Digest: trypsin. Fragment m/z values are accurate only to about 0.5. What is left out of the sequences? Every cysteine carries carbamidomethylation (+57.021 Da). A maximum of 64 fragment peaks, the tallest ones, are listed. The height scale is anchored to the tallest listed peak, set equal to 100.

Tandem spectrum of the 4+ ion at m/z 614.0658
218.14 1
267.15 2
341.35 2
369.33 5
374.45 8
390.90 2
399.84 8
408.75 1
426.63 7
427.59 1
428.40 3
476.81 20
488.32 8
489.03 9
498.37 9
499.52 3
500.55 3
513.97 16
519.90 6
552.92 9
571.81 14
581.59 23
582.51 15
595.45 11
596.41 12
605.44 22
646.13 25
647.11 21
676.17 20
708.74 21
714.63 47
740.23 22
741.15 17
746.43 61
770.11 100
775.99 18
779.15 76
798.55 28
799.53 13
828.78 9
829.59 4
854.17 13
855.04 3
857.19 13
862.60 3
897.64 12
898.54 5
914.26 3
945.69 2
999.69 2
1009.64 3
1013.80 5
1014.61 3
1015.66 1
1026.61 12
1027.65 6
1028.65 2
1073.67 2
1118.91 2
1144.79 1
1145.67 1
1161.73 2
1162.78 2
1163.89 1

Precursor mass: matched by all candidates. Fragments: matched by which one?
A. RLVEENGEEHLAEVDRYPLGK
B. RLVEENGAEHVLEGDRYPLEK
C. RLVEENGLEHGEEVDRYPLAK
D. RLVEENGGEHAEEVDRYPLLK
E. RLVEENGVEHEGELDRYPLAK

Answer: E

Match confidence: 0.99
Matched peaks: 428.40 -> y4, 374.45 -> y6++, 862.60 -> y7, 1161.73 -> y10, 581.59 -> y10++, 646.13 -> y11++, 714.63 -> y12++, 476.81 -> y12+++, 779.15 -> y13++, 519.90 -> y13+++, 828.78 -> y14++, 857.19 -> y15++, 571.81 -> y15+++, 914.26 -> y16++, 369.33 -> b3, 498.37 -> b4, 798.55 -> b7, 399.84 -> b7++, 897.64 -> b8, 1026.61 -> b9, 740.23 -> b13++, 854.17 -> b15++, 1013.80 -> b17++, 708.74 -> b18+++, 1118.91 -> b19++, 746.43 -> b19+++, 1009.64 -> b9-NH3, 513.97 -> b9++ or y13-H2O+++, 552.92 -> y14+++ or y9++, 770.11 -> b20+++ or y13-H2O++, 499.52 -> b4 iso1, 799.53 -> b7 iso1, 898.54 -> b8 iso1, 1027.65 -> b9 iso1, 1162.78 -> y10 iso1